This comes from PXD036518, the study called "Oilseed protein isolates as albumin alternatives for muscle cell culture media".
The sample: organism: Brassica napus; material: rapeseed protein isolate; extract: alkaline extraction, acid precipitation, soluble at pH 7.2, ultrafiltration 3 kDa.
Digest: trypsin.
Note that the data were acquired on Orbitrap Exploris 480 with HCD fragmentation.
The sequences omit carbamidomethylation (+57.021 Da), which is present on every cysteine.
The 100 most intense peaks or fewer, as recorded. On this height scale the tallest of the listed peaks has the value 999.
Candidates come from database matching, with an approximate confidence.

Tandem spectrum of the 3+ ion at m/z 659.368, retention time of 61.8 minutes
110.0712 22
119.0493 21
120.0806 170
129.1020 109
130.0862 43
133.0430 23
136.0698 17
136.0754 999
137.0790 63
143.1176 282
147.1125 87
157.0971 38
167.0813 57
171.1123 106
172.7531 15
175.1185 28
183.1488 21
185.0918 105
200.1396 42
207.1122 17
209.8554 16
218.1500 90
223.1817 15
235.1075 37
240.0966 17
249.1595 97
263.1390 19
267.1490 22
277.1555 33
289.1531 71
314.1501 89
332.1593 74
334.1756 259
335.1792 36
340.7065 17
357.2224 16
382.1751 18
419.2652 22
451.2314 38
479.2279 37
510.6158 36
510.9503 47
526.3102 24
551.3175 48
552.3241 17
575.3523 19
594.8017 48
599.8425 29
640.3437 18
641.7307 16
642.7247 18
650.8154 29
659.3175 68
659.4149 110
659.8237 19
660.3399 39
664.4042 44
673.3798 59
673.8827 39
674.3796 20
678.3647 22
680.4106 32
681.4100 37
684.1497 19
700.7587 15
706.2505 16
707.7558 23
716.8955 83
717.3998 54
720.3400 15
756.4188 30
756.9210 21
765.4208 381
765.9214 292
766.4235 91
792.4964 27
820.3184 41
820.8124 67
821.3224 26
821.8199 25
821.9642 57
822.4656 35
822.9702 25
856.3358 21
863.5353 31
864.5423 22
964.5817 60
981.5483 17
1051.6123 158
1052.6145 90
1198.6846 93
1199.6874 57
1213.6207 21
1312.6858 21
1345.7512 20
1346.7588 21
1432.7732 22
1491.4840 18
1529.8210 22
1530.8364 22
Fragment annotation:
m/z 136.0754: imm(Y)
m/z 765.4208: y14++
m/z 765.9214: y14++ 13C
m/z 143.1176: a2+
m/z 334.1756: b3+
m/z 120.0806: imm(F)
m/z 1051.6123: y10+
m/z 129.1020: y1-H2O+
m/z 171.1123: b2+
m/z 185.0918: int. PS
m/z 249.1595: int. LY-CO
m/z 1198.6846: y11+
m/z 766.4235: y14++ 13C2
m/z 218.1500: y2+
m/z 1052.6145: y10+ 13C
m/z 314.1501: int. PSF-H2O
m/z 147.1125: y1+
m/z 716.8955: y13++
m/z 332.1593: int. PSF
m/z 137.0790: imm(Y) 13C
m/z 964.5817: y9+
m/z 673.3798: y12++
m/z 167.0813: int. PS-H2O
m/z 821.9642: y15++
m/z 1199.6874: y11+ 13C
m/z 717.3998: y13++ 13C
m/z 551.3175: y5+
m/z 664.4042: y6+
m/z 130.0862: y1-NH3+
m/z 200.1396: y2-H2O+
m/z 673.8827: y12++ 13C
m/z 157.0971: int. PS-CO
m/z 235.1075: int. SF
m/z 479.2279: int. PSFF
m/z 335.1792: b3+ 13C
m/z 822.4656: y15++ 13C
m/z 277.1555: int. LY
m/z 863.5353: y8+
m/z 756.4188: y14-H2O++
m/z 599.8425: y11++
m/z 792.4964: y7+
m/z 822.9702: y15++ 13C2
m/z 526.3102: y10++
m/z 864.5423: y8+ 13C
m/z 1529.8210: y14+
m/z 1432.7732: y13+
m/z 1530.8364: y14+ 13C
m/z 1346.7588: y12+ 13C
m/z 756.9210: y14-H2O++ 13C
m/z 1312.6858: b12+
m/z 1345.7512: y12+
m/z 674.3796: y12++ 13C2
m/z 382.1751: int. SFF
m/z 207.1122: int. SF-CO
m/z 552.3241: y5+ 13C
Peptide: GLYLPSFFSTAKLSFVAK, 0.99
Formula: C97H146N20O24
Bonds covered: 14 of 17
Precursor neutral mass: 1975.082 Da
Stretches of unproven order: G1-L2, S14-V16